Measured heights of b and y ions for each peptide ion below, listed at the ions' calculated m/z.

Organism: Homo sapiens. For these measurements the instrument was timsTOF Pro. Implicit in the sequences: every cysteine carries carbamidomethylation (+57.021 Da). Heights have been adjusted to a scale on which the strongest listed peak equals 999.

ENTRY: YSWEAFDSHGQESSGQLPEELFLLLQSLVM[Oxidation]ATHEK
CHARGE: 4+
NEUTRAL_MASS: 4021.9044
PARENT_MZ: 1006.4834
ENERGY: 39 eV
Peak,m/z,Intensität,Zuordnung
1,637.262,979,b5
2,732.334,683,y6
3,898.861,999,b16^2
4,899.357,918,b7
5,955.403,102,b17^2
6,1159.578,652,y10

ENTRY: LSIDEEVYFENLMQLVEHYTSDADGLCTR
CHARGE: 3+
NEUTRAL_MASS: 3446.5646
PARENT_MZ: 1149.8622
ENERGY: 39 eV
Peak,m/z,Intensität,Zuordnung
1,606.303,999,y5
2,687.320,795,b6
3,786.388,235,b7
4,949.451,785,b8
5,1095.474,306,y10
6,1096.520,550,b9
7,1112.012,816,y19^2
8,1331.599,489,y22^2

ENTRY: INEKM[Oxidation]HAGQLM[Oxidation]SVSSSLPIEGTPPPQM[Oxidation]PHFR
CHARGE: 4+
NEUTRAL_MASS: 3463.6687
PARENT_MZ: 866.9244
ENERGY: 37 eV
Peak,m/z,Intensität,Zuordnung
1,449.216,559,b8^2
2,513.245,939,b9^2
3,569.787,654,b10^2
4,612.303,268,y10^2
5,643.305,945,b11^2
6,761.877,565,y13^2
7,810.404,553,y14^2
8,831.393,660,y6
9,866.903,999,b16^2
10,866.946,844,y15^2
11,1025.483,410,b9
12,1285.603,220,b11

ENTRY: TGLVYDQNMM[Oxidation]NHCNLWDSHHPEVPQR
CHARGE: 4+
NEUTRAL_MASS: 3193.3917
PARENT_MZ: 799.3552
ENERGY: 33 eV
Peak,m/z,Intensität,Zuordnung
1,272.160,999,b3
2,371.229,942,b4
3,400.230,387,y3
4,431.730,838,y7^2
5,543.776,838,y9^2
6,725.394,524,y6
7,1098.451,491,b18^2

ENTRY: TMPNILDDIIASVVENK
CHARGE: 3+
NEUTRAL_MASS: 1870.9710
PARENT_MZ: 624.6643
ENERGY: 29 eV
Peak,m/z,Intensität,Zuordnung
1,489.267,338,y4
2,588.335,439,y5
3,601.817,169,y11^2
4,670.359,472,b6
5,675.367,763,y6
6,746.404,351,y7
7,785.386,999,b7
8,820.449,709,y15^2
9,859.488,257,y8
10,900.413,364,b8
11,1013.497,560,b9